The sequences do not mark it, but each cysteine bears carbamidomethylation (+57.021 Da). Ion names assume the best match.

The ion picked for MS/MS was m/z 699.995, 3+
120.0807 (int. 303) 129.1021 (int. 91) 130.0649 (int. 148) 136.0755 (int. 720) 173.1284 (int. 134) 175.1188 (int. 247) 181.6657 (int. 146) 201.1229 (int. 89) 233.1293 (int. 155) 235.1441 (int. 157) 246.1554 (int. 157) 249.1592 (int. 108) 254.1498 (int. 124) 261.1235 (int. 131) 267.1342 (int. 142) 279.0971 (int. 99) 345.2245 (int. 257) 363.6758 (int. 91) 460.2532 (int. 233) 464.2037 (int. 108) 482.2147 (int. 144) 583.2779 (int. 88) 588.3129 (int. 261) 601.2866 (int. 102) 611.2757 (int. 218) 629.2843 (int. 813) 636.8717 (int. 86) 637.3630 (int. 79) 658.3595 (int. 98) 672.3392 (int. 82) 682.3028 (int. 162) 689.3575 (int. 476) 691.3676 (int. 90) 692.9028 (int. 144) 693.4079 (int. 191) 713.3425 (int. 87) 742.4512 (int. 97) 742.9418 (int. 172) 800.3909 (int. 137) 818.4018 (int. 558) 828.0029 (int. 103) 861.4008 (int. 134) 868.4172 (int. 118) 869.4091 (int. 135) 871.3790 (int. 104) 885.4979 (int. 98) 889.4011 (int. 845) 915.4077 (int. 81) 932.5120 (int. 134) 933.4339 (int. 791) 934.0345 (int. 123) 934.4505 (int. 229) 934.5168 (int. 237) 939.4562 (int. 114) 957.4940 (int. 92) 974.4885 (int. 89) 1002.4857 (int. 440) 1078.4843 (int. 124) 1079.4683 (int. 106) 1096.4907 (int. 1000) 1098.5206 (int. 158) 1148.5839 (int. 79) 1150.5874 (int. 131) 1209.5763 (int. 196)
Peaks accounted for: 175.1188 -> y1 +R | 246.1554 -> y2 +A | 345.2245 -> y3 +V | 460.2532 -> y4 +D | 588.3129 -> y5 +Q | 689.3575 -> y6 +T | 818.4018 -> y7 +E | 933.4339 -> y8 +D | 1096.4907 -> y9 +Y | 1209.5763 -> y10 +L | 482.2147 -> b4 | 629.2843 -> b5 +F | 363.6758 -> b6^2 +P | 889.4011 -> b7 +Y | 1002.4857 -> b8 +L | 583.2779 -> b9^2 +Y | 672.3392 -> y6-NH3 | 800.3909 -> y7-H2O | 915.4077 -> y8-H2O | 1078.4843 -> y9-H2O | 1079.4683 -> y9-NH3 | 464.2037 -> b4-H2O | 611.2757 -> b5-H2O | 601.2866 -> a5 | 861.4008 -> a7 | 974.4885 -> a8 | 233.1293 -> int PY-CO | 261.1235 -> int PY | 279.0971 -> int YD | 120.0807 -> F immonium | 136.0755 -> Y immonium
First choice: HGWTFPYLYDETQDVAR, probability 99%
Elemental formula: C97H132N24O29 | Theoretical neutral mass: 2096.9592 Da | Backbone bonds with an ion: 13 of 16 | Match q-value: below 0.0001 | From protein: Conserved protein (Rv1732c, P71990) | Organism: Mycobacterium tuberculosis | Residues the ladder does not order: H1-T4

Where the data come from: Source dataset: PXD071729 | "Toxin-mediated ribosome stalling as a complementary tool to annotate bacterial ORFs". The sample is from Mycobacterium tuberculosis H37Rv. Enzyme: trypsin. The instrument in this experiment was Orbitrap Eclipse.